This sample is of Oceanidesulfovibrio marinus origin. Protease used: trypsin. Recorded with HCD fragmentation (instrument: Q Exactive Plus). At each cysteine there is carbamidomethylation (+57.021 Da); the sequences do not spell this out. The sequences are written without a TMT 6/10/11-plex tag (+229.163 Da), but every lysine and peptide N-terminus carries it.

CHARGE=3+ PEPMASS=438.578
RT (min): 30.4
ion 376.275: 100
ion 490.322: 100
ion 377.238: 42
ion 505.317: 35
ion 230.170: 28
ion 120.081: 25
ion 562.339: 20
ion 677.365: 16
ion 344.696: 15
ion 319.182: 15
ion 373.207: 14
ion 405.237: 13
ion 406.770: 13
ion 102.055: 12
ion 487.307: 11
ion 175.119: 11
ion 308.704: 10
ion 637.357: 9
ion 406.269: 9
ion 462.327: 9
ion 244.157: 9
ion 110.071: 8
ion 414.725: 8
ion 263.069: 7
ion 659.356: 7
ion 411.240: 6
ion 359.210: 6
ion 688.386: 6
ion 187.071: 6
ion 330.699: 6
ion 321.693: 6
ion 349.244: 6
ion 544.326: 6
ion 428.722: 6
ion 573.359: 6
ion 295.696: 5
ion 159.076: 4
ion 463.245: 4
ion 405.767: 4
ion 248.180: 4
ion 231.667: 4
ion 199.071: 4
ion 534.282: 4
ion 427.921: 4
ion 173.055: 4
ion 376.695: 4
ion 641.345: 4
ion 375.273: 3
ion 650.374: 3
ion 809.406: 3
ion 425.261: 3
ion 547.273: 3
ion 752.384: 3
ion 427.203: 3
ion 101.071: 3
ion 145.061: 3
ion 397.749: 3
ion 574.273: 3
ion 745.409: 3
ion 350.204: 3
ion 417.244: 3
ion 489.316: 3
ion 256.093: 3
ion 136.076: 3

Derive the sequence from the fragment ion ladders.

The precursor, m/z 438.578 with charge state 3+, has neutral mass 1312.712 Da.

y series read C-terminus first; origin at water plus a proton (19.018):
y1 376.275: +357.257 = K(+229.16)
y2 505.317: +129.042 = E
y3 562.339: +57.022 = G
y4 677.365: +115.026 = D
MH+ - last y ion: 636.35 = a gap that this step does not resolve

b series | from N-terminus | start H+ (1.007):
b1 377.238: +376.231 = F with the terminal +229.16
b2 490.322: +113.084 = L/I
b3 637.357: +147.035 = M(+15.99)
b4 752.384: +115.027 = D
b5 809.406: +57.022 = G
Gap from the last b ion to MH+ - H2O: 486.30 = a gap that fits E + K(+229.16) (order open)

Spectrum assigned to FLM[Oxidation]DGEK (calc. 1312.710 Da). The mass differences alone cannot distinguish L from I.

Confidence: confident, 99%
Peaks accounted for: {"376.275": "y1", "490.322": "b2", "377.238": "b1", "505.317": "y2", "230.170": "whole tag", "120.081": "F immonium", "562.339": "y3", "677.365": "y4", "102.055": "E immonium", "487.307": "y2-H2O", "637.357": "b3", "462.327": "a2", "244.157": "y2-H2O²⁺", "263.069": "internal M[Oxidation]D", "659.356": "y4-H2O", "688.386": "b4-CH4SO", "187.071": "internal GE", "349.244": "a1", "544.326": "y3-H2O", "573.359": "b3-CH4SO", "159.076": "internal GE-CO", "173.055": "internal DG", "809.406": "b5", "752.384": "b4", "145.061": "internal DG-CO", "745.409": "b5-CH4SO", "417.244": "precursor-CH4SO³⁺"}